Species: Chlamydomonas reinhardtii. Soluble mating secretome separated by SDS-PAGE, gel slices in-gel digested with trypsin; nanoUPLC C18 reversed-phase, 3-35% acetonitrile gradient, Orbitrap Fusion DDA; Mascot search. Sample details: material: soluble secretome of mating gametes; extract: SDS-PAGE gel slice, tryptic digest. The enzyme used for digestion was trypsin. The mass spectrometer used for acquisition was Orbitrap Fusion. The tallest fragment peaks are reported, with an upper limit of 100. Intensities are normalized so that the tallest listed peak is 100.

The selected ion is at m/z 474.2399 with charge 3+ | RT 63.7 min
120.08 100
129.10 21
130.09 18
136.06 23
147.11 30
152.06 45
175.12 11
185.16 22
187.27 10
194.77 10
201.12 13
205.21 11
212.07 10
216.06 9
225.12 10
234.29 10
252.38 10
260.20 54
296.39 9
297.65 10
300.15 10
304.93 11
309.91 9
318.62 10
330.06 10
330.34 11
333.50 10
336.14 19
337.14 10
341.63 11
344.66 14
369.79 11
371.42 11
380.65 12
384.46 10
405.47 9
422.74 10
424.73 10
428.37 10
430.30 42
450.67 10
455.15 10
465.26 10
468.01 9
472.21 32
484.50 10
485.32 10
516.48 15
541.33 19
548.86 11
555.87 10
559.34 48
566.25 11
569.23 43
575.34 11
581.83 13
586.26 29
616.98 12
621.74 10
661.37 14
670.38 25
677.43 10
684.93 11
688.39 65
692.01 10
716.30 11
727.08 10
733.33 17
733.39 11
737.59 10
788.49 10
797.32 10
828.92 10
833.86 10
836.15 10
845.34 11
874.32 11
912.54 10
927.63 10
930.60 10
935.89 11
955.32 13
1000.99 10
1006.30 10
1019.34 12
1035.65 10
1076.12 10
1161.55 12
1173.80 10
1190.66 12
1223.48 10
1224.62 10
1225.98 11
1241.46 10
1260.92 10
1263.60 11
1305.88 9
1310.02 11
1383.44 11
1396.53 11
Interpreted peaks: 147.11 y1, 260.20 y2, 430.30 y4, 559.34 y5, 688.39 y6, 472.21 b4, 586.26 b5, 733.33 b6, 129.10 y1-H2O, 130.09 y1-NH3, 541.33 y5-H2O, 670.38 y6-H2O, 1161.55 y10-NH3, 569.23 b5-NH3, 716.30 b6-NH3, 845.34 b7-NH3, 300.15 int EGL, 120.08 imm(F)
Candidate sequences:
1. KNNDNFEEGLLK (almost certain, 99%)
Mods: none
Neutral mass: 1419.698 Da